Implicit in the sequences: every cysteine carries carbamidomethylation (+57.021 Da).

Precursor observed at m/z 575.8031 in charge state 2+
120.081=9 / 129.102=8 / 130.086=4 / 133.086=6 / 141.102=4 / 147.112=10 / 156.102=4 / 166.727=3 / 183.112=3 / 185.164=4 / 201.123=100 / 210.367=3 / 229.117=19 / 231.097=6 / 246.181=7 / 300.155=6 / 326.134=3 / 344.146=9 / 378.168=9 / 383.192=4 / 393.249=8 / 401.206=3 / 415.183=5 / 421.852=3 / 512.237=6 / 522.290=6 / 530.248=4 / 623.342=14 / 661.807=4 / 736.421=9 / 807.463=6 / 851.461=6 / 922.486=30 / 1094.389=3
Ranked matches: {"DIDALTEFVK": 0.99}
PTMs: none
Molecular formula: C52H83N11O18
Error: -0.1 ppm
Explained intensity: 82%
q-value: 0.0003
Assignments:
m/z 120.081: imm. F
m/z 129.102: y1-H2O
m/z 130.086: y1-NH3
m/z 147.112: y1
m/z 201.123: a2
m/z 229.117: b2
m/z 231.097: TE internal
m/z 246.181: y2
m/z 300.155: IDA internal
m/z 326.134: b3-H2O
m/z 344.146: b3
m/z 378.168: TEF internal
m/z 393.249: y3
m/z 401.206: DALT internal
m/z 415.183: b4
m/z 522.290: y4
m/z 623.342: y5
m/z 736.421: y6
m/z 807.463: y7
m/z 922.486: y8

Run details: The peptides result from digestion with trypsin. The instrument in this experiment was Q Exactive HF; ions were fragmented by HCD.